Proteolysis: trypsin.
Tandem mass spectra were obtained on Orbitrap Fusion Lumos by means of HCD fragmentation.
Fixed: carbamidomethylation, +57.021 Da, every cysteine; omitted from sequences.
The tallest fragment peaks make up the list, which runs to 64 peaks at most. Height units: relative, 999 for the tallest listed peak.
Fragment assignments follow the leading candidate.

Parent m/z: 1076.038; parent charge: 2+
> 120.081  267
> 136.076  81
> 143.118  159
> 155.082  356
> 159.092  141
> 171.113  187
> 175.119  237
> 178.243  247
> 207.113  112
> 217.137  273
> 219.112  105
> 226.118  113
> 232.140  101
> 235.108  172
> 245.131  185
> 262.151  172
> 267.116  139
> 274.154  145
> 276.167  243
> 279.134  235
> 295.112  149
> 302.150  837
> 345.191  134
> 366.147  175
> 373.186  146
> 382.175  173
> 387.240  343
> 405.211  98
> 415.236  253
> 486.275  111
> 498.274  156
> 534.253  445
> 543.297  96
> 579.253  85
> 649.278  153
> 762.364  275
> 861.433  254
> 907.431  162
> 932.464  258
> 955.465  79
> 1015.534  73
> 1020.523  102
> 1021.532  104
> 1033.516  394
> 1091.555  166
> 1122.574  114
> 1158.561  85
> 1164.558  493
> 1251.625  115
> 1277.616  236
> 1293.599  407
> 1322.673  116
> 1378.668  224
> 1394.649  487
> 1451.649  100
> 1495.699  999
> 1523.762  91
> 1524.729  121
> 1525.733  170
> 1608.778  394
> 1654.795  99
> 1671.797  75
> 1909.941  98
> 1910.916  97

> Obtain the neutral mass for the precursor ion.
Evaluating 2 × (m/z − 1.00728) gives 2150.061 Da.

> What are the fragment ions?
175.12  y1+
276.17  y2+
405.21  y3+
534.25  y4+
649.28  y5+
762.36  y6+
861.43  y7+
932.46  y8+
1033.52  y9+
1164.56  y10+
1293.60  y11+
1394.65  y12+
1495.70  y13+
1608.78  y14+
955.47  y17++
171.11  b2+
543.30  b6+
143.12  a2+
155.08  internal-PG
226.12  internal-APG
302.15  internal-PGF
373.19  internal-APGF
415.24  internal-PGFI
120.08  F immonium

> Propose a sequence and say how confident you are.
AVAPGFITTEMTAVLDEETR - near certain